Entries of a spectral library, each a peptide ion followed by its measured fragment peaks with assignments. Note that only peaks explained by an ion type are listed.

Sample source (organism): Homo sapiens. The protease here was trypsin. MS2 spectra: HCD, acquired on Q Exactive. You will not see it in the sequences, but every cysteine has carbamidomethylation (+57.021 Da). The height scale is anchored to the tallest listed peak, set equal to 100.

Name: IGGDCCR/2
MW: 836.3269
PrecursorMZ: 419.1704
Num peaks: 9
112.0871 22 imm(R-17)
143.1174 15 a2
158.0919 17 y1-17
171.1119 13 b2
175.1186 100 y1
200.1389 19 a3
495.1776 18 y3
667.2252 16 y5
724.2437 71 y6
Certainty: good, 85%

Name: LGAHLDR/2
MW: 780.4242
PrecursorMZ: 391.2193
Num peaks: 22
101.0708 9 int. GA-28
110.0712 67 imm(H)
112.0871 7 imm(R-17)
129.0660 5 int. GA
143.1175 11 a2
158.0924 8 y1-17
171.1121 26 b2
175.1182 62 y1
209.1027 10 int. AH
223.1541 6 int. HL-28
251.1492 7 int. HL
266.1230 13 int. GAH
270.6467 100 y4^2
290.1439 15 y2
306.1658 15 y5^2
334.6757 61 y6^2
351.2124 7 a4
379.2083 6 b4
403.2285 39 y3
540.2825 21 y4
611.3232 13 y5
668.3439 38 y6
Certainty: firm, 99%

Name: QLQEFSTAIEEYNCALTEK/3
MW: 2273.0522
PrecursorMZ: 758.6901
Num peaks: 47
101.0709 28 a1
102.0550 52 imm(E)
120.0806 55 imm(F)
129.1019 24 y1-18
130.0860 21 y1-17
133.0424 11 imm(C(cam))
136.0753 100 imm(Y)
147.1124 42 y1
157.1332 13 int. AI-28
185.1277 9 int. AI
197.1273 19 int. LT-18
214.1539 14 a2
215.1385 18 int. LT
225.1218 9 b2-17
231.0959 16 int. TE
241.0805 27 int. EE-18
242.1483 19 b2
243.1319 26 int. IE
258.1073 21 int. QE
258.1439 19 y2-18
259.0906 29 int. EE
275.0784 9 int. NC
276.1541 18 y2
278.1132 13 int. YN
346.1172 16 int. NCA
353.1803 20 b3-17
370.2072 13 b3
377.2016 61 y3
405.1753 9 int. QEF
409.1967 9 y7-18^2
481.2379 13 b4-18
482.2213 29 b4-17
490.2853 30 y4
499.2506 13 b4
561.3216 24 y5
629.2925 18 b5-17
721.3519 36 y6
816.3857 22 b7-18
818.3702 12 y7-17
835.3936 54 y7
887.4197 21 b8-18
905.4346 24 b8
998.4555 54 y8
1127.4973 42 y9
1238.5297 9 y10-18
1239.5311 9 y10-18+i
1256.5430 43 y10
Certainty: firm, 99%

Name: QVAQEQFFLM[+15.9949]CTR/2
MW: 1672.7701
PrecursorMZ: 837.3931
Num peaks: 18
101.0708 41 a1
102.0552 23 imm(E)
120.0806 24 imm(F)
175.1189 33 y1
200.1390 100 a2
210.1236 29 b2-18
228.1329 33 b2
282.1428 22 b3-17
299.1700 46 b3
329.1456 18 int. AQE
436.1938 21 y3
539.2405 18 b5-17
696.3199 23 y5
779.3798 31 y6-64
843.3823 31 y6
926.4574 32 y7-64
990.4554 24 y7
1247.5396 34 y9
Certainty: firm, 99%

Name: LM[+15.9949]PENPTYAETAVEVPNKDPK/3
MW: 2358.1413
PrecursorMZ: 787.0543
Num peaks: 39
102.0551 2 imm(E)
129.1018 8 y1-18
130.0862 2 y1-17
136.0754 3 imm(Y)
147.1125 8 y1
171.1113 2 int. AV
180.1012 100 y3^2
197.1276 4 b2-64
199.1072 7 int. PT
212.1023 3 int. NP
226.1540 5 y2-18
227.1012 12 int. PE
244.1646 48 y2
261.1258 18 b2
313.1487 3 int. NPT
340.1965 3 int. PNK
341.1441 19 int. PEN
438.1931 2 int. PENP
455.2236 15 int. PNKD
539.2441 2 int. PENPT
562.2477 3 int. PTYAE
698.3823 18 y6
702.3091 3 int. PENPTY
797.4388 4 y7
879.9457 6 y16^2
926.4874 5 y8
928.4398 5 y17-17^2
928.9448 7 y17-17^2+i
936.9572 3 y17^2
962.4304 3 b8
1025.5475 4 y9
1050.0125 7 y19^2
1096.5854 3 y10
1197.6553 2 y11
1326.6744 3 y12
1397.7144 6 y13
1560.7942 2 y14
1758.8358 3 b16
1855.8337 3 b17-17
Certainty: firm, 99%